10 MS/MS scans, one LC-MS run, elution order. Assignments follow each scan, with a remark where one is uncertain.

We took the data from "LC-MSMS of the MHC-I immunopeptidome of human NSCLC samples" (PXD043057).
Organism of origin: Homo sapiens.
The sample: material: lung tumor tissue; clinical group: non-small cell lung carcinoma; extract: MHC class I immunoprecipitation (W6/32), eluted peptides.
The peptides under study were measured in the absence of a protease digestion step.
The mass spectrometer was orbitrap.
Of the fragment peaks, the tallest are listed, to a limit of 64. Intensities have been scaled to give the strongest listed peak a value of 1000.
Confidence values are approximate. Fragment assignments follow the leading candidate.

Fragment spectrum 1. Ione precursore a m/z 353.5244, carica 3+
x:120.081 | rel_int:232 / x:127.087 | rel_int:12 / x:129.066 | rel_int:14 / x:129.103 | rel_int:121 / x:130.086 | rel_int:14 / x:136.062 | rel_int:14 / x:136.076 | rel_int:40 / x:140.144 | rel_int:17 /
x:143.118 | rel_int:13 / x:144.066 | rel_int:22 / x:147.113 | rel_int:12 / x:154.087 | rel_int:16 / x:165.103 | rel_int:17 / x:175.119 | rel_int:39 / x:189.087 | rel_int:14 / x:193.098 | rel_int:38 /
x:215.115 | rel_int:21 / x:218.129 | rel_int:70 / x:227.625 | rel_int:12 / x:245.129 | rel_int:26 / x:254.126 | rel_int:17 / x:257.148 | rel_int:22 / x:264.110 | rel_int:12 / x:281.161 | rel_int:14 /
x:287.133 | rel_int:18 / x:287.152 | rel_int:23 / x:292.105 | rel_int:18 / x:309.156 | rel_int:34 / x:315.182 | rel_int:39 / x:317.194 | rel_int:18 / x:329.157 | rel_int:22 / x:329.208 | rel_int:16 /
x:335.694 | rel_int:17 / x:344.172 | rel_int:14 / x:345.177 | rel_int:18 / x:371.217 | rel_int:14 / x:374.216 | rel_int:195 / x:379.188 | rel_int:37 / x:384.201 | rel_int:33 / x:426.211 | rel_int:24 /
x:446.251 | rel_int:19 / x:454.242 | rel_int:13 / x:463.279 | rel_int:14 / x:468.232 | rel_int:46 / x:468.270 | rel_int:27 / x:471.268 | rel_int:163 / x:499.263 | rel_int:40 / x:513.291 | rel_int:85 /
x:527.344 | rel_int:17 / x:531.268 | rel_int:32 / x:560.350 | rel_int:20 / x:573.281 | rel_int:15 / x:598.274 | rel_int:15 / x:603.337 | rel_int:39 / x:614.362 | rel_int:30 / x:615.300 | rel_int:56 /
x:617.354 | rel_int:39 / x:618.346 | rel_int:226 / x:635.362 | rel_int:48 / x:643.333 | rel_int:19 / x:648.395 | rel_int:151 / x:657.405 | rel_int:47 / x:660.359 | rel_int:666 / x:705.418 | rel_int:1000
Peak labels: -
Possible identities: no confident match

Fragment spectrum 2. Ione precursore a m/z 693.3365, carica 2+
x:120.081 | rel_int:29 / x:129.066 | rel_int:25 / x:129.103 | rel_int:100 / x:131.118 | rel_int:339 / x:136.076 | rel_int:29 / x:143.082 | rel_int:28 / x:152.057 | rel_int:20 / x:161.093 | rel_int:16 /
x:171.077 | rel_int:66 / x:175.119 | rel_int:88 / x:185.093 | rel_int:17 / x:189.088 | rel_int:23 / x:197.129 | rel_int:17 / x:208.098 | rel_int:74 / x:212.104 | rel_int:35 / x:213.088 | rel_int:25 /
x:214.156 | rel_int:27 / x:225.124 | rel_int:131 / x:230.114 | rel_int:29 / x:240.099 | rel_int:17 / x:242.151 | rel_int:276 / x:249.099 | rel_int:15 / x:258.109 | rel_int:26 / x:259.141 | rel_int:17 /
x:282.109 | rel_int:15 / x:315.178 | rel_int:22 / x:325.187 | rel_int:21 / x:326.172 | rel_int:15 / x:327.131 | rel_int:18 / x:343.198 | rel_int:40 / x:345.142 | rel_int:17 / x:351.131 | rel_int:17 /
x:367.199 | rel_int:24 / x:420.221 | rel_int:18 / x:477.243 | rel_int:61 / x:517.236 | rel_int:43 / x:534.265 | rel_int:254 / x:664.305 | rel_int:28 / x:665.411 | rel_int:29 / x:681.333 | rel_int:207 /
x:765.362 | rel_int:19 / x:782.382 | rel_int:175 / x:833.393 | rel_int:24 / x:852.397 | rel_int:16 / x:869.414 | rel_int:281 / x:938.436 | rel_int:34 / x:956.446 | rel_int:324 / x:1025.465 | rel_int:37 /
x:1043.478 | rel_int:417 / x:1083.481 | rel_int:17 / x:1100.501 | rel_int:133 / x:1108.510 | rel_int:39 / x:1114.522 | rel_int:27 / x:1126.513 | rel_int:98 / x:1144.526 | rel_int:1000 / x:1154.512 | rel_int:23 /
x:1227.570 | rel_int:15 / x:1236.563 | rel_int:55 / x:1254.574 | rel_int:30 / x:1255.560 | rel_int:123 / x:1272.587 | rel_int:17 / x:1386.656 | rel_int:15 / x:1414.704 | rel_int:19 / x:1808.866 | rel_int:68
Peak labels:
175.119: y1
420.221: y4
477.243: y5
534.265: y6
681.333: y7
782.382: y8
869.414: y9
956.446: y10
1043.478: y11
1144.526: y12
1272.587: y13
242.151: b2
343.198: b3
259.141: y2-NH3
517.236: y6-NH3
664.305: y7-NH3
765.362: y8-NH3
938.436: y10-H2O
1025.465: y11-H2O
1126.513: y12-H2O
1254.574: y13-H2O
1255.560: y13-NH3
225.124: b2-NH3
325.187: b3-H2O
326.172: b3-NH3
214.156: a2
161.093: internal-TS-CO
171.077: internal-TS-H2O
189.088: internal-TS
212.104: internal-QT-H2O
230.114: internal-QT
120.081: immonium F
Possible identities:
1. LQTSSSTFGGGSTR - 99%
Modifications: none | Protein's organism: Homo sapiens

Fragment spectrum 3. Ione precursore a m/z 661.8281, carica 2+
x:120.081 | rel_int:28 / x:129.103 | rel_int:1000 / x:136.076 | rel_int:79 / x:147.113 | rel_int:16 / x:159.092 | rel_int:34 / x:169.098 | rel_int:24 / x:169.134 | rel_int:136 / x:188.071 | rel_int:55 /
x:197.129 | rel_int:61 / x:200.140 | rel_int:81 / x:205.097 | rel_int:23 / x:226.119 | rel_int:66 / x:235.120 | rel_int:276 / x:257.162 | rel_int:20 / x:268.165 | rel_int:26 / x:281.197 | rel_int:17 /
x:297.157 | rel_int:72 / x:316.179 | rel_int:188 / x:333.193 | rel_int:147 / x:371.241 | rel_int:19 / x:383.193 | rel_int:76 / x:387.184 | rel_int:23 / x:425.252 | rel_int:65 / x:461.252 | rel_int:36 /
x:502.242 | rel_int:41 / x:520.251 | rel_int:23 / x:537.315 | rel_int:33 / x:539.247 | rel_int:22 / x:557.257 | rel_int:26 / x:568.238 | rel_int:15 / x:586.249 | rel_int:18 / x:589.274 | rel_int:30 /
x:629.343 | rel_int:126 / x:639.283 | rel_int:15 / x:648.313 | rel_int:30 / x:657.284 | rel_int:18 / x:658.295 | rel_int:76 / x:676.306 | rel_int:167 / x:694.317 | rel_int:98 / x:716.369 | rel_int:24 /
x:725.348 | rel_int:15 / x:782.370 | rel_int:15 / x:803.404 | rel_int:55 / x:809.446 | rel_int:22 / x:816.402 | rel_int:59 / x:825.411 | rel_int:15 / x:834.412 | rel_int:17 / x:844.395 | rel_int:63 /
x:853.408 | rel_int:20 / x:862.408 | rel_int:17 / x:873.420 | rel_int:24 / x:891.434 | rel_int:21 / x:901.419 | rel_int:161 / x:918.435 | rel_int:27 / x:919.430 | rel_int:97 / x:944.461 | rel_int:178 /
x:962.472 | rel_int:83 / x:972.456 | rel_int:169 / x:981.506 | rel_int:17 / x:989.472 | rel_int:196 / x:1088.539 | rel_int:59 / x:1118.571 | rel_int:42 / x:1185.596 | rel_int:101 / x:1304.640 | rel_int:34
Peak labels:
205.097: y1
333.193: y2
461.252: y4
629.343: y6
716.369: y7
803.404: y8
918.435: y9
989.472: y10
1088.539: y11
1185.596: y12
235.120: b2
520.251: b5
694.317: b7
862.408: b9
919.430: b10
1118.571: b12
316.179: b3-H2O
502.242: b5-H2O
589.274: b6-H2O
676.306: b7-H2O
387.184: b8-H2O++
844.395: b9-H2O
901.419: b10-H2O
972.456: b11-H2O
834.412: a9
891.434: a10
169.098: internal-PA
169.134: internal-PV-CO
197.129: internal-PV
200.140: internal-AK
226.119: internal-PAG
257.162: internal-GAK
268.165: internal-PVA
297.157: internal-PAGA
383.193: internal-PVAD
425.252: internal-PAGAK
557.257: internal-PVADSS
159.092: immonium W
Possible identities:
1. HPVADSSPAGAKW - 99%
Modifications: none | Protein's organism: Homo sapiens

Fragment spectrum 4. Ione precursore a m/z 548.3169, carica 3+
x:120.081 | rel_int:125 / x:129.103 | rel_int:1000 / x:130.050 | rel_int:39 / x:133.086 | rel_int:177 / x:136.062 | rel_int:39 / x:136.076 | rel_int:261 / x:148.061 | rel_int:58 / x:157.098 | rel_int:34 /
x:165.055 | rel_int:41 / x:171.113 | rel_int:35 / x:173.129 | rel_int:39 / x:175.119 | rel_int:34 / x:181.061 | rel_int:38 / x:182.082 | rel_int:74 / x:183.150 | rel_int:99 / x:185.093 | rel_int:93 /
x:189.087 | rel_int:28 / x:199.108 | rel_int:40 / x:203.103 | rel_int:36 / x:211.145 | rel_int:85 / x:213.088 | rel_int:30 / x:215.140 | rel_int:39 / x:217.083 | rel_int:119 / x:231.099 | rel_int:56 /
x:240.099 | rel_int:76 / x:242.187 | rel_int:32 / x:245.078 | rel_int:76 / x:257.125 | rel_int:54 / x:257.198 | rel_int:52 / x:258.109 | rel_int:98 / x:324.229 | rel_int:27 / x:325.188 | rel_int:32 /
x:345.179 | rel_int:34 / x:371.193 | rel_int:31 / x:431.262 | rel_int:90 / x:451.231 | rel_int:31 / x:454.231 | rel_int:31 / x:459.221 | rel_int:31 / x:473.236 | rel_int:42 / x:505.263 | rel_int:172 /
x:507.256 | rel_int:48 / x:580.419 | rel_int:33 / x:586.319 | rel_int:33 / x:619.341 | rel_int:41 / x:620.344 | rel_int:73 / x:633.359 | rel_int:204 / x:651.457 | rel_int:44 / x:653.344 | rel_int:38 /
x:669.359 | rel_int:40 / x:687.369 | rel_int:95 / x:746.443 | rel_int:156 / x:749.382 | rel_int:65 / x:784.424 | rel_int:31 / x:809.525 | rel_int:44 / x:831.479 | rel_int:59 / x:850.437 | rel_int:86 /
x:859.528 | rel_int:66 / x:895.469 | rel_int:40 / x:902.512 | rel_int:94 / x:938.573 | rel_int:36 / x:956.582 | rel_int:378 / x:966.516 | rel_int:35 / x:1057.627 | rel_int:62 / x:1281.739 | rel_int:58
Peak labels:
148.061: y1
505.263: y5
633.359: y6
746.443: y7
859.528: y8
956.582: y9
1057.627: y10
345.179: b3
473.236: b4
586.319: b5
687.369: b6
784.424: b7
130.050: y1-H2O
231.099: y2-H2O
938.573: y9-H2O
1281.739: y12-NH3
199.108: b2-NH3
669.359: b6-H2O
324.229: internal-PLI
371.193: internal-EQL
580.419: internal-PLIKK
651.457: internal-PLIKKA
Possible identities:
1. SKEQLTPLIKKAGTE - 98%
Modifications: none | Protein's organism: Homo sapiens

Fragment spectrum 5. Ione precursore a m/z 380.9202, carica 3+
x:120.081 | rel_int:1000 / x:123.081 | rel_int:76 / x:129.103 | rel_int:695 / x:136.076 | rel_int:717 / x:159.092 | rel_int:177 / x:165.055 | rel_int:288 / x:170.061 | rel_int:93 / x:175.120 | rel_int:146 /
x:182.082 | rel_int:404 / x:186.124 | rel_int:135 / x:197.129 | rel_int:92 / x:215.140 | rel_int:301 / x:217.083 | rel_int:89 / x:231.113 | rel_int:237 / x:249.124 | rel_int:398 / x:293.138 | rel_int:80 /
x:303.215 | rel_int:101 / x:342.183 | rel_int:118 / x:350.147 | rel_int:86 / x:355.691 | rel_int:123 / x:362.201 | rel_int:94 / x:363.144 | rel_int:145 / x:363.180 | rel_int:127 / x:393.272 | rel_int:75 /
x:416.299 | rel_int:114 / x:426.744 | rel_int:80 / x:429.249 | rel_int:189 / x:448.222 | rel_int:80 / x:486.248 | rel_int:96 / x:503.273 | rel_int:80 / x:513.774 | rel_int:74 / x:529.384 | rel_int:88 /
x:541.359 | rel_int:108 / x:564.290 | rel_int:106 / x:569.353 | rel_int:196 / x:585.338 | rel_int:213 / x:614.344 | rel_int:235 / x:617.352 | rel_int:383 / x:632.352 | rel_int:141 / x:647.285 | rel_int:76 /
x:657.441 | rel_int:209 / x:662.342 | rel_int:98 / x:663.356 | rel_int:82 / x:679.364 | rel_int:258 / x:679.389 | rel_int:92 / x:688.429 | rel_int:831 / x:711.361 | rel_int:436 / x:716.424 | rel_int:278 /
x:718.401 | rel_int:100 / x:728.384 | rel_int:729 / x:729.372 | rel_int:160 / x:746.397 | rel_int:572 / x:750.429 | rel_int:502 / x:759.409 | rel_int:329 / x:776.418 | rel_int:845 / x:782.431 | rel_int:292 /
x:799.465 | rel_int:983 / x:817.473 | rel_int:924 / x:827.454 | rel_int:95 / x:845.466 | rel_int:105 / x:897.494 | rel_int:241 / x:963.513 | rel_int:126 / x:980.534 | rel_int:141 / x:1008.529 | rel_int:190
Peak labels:
175.120: y1
303.215: y2
416.299: y3
529.384: y4
657.441: y5
393.272: y6++
215.140: a2
Possible identities:
1. ELIKQIIKR - 90%
Modifications: none | Protein's organism: Homo sapiens

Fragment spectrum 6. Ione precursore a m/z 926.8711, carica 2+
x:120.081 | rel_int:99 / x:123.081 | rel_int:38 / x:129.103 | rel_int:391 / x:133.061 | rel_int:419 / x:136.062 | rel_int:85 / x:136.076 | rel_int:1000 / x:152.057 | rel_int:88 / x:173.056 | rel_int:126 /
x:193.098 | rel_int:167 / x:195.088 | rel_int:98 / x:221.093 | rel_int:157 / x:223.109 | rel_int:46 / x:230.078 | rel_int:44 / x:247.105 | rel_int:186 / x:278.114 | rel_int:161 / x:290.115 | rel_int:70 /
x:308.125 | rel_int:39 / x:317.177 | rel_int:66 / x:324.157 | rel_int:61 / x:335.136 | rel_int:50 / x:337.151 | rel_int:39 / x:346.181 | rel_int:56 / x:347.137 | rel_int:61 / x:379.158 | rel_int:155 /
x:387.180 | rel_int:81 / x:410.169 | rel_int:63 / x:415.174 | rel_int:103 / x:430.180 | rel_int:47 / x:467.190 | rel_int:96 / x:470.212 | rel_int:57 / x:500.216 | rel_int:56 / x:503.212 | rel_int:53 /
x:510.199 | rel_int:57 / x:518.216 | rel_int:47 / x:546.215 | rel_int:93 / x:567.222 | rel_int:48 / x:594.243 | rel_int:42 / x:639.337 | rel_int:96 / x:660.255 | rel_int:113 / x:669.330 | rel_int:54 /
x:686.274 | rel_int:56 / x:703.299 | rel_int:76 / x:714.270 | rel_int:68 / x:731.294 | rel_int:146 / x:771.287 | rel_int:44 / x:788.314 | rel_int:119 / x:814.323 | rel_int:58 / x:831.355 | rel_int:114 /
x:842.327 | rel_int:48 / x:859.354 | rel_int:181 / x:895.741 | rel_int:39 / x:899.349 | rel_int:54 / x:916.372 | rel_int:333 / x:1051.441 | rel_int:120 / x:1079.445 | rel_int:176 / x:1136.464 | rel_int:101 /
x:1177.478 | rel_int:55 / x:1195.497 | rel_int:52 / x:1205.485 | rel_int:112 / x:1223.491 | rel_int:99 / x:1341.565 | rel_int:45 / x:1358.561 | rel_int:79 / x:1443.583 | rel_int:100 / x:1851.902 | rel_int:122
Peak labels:
133.061: y1
247.105: y3
410.169: y4
467.190: y5
195.088: b2
415.174: b4
546.215: b5
660.255: b6
731.294: b7
788.314: b8
859.354: b9
430.180: b9++
916.372: b10
1079.445: b11
1136.464: b12
1223.491: b13
1443.583: b15
173.056: y2-NH3
230.078: y3-NH3
714.270: b7-NH3
771.287: b8-NH3
842.327: b9-NH3
899.349: b10-NH3
1205.485: b13-H2O
387.180: a4
518.216: a5
703.299: a7
831.355: a9
1051.441: a11
1195.497: a13
193.098: internal-GY-CO
221.093: internal-GY
278.114: internal-GGY
290.115: internal-YGS-H2O
308.125: internal-YGS
335.136: internal-GYGG
136.076: immonium Y
Possible identities:
1. HGGYMNAGAGYGSYGYGGN - 99%
Modifications: none | Protein's organism: Homo sapiens

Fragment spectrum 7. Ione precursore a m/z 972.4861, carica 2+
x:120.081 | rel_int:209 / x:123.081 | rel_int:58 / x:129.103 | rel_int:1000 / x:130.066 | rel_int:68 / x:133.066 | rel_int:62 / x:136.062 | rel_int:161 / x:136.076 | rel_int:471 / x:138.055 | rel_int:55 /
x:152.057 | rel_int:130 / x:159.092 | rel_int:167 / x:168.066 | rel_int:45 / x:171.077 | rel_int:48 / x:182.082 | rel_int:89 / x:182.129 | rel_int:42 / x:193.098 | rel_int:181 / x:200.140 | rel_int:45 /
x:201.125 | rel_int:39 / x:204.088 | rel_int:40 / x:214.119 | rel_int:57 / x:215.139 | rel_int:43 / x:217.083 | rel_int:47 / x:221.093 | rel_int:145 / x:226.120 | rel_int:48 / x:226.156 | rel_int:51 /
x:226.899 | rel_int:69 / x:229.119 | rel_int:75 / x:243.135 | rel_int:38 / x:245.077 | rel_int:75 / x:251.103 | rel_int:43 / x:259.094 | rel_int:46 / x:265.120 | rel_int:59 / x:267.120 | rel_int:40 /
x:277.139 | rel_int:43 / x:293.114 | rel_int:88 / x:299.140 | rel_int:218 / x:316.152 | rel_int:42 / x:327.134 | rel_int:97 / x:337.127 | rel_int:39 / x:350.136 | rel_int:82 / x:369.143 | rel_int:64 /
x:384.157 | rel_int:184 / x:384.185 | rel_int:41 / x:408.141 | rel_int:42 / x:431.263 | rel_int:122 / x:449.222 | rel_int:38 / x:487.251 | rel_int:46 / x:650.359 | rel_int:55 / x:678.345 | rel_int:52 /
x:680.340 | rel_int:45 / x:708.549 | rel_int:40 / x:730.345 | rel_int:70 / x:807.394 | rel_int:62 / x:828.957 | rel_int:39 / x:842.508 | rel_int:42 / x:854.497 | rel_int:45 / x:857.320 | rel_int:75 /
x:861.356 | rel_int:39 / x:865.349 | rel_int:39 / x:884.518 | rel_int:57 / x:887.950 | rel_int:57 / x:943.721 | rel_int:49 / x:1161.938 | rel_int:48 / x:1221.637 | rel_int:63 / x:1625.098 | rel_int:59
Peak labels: -
Possible identities: not identified

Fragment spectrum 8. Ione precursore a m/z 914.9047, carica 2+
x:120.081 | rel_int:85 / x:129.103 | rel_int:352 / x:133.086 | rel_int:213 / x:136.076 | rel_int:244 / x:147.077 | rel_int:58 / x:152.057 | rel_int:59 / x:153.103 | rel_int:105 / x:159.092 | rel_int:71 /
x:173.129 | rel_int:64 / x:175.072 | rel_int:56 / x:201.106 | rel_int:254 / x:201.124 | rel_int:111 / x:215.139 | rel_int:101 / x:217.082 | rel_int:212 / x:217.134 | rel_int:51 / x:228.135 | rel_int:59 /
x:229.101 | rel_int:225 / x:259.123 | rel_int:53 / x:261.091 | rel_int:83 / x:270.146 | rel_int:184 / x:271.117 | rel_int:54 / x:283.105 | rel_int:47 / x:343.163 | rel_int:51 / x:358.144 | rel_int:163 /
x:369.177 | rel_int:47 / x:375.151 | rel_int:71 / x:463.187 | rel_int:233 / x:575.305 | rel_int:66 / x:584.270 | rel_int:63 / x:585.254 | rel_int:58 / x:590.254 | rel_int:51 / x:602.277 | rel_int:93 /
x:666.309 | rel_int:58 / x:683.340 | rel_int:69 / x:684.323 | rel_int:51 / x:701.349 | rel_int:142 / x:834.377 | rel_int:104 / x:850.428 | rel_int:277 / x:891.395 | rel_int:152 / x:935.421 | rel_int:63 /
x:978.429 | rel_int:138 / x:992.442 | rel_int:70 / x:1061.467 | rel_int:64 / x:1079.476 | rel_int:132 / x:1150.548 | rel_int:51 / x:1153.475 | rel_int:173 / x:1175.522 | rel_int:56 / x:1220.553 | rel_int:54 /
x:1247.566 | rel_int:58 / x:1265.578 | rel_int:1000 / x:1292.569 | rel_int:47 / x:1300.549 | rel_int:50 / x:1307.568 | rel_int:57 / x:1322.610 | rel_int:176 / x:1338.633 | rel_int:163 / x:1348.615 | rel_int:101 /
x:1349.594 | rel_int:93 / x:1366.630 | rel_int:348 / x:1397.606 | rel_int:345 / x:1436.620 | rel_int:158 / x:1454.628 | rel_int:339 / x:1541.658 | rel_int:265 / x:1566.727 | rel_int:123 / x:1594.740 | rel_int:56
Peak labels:
463.187: y4
1153.475: y11
1300.549: y12
1397.606: y13
1454.628: y14
1541.658: y15
175.072: b2
1150.548: b12
1265.578: b13
1366.630: b14
217.082: y2-H2O
1436.620: y14-H2O
270.146: b3-H2O
1247.566: b13-H2O
1348.615: b14-H2O
1349.594: b14-NH3
147.077: a2
1338.633: a14
173.129: internal-SI-CO
201.106: internal-PM-CO
201.124: internal-SI
229.101: internal-PM
261.091: internal-ME
358.144: internal-PME
120.081: immonium F
Possible identities:
1. SSISGPFGSRSSDTPMES - 99%
Modifications: none | Protein's organism: Homo sapiens

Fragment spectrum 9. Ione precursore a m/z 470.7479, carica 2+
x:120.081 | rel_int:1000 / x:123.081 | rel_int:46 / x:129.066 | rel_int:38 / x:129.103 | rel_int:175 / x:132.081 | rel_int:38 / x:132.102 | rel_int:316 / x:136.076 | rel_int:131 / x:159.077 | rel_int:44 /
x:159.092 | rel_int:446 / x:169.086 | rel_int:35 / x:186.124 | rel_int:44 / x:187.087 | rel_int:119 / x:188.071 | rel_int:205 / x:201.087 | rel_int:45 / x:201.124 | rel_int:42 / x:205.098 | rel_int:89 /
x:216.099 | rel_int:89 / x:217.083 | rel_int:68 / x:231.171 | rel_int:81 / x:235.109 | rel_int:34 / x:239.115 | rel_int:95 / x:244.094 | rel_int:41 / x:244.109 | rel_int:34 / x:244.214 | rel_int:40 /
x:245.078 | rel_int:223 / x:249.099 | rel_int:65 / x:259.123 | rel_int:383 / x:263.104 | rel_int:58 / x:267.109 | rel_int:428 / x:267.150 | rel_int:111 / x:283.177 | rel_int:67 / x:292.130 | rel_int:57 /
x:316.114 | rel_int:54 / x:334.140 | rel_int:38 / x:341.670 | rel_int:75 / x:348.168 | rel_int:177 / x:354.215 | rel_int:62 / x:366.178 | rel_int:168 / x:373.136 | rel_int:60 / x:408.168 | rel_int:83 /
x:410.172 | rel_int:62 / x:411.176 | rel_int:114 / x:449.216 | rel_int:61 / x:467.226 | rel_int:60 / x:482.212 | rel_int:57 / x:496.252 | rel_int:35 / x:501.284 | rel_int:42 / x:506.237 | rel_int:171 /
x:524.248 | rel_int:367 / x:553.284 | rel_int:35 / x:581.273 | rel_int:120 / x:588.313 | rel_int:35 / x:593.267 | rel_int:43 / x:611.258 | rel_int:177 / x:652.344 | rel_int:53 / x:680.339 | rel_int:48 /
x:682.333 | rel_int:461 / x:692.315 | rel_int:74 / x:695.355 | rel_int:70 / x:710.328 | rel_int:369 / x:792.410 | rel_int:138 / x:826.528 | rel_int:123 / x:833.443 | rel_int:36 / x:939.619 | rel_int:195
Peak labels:
132.102: y1
231.171: y2
267.109: b2
366.178: b3
467.226: b4
524.248: b5
710.328: b6
249.099: b2-H2O
348.168: b3-H2O
449.216: b4-H2O
506.237: b5-H2O
692.315: b6-H2O
239.115: a2
496.252: a5
682.333: a6
159.092: immonium W
Possible identities:
1. HEVTGWVL - 95%
Modifications: none | Protein's organism: Homo sapiens

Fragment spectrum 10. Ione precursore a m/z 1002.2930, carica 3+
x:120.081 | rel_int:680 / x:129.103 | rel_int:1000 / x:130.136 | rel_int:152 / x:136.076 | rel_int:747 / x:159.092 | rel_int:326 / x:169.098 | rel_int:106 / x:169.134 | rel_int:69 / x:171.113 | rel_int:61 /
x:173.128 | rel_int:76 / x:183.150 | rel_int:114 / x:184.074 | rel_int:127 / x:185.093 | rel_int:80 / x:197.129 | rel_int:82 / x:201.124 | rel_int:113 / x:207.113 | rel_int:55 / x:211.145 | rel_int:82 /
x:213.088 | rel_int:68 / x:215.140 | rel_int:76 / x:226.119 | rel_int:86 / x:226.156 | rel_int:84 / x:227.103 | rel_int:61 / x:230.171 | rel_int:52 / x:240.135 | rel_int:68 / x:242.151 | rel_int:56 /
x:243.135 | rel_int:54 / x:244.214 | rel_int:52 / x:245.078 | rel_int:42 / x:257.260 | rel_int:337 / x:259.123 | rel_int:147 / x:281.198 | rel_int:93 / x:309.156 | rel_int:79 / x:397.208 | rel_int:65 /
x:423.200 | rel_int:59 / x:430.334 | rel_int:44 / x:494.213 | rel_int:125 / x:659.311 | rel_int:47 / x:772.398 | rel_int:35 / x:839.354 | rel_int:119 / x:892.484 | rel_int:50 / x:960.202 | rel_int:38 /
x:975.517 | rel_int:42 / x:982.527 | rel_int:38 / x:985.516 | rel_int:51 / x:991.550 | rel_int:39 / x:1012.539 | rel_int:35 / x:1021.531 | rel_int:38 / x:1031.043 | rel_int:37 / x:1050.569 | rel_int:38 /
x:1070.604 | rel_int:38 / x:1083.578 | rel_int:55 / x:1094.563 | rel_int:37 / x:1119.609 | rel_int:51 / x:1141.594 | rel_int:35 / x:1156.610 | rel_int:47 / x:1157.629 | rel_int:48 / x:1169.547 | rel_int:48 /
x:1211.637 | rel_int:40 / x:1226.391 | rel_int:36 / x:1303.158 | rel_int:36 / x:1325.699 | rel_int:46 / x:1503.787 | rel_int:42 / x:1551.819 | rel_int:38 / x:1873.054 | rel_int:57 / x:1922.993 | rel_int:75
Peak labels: -
Possible identities: no reliable match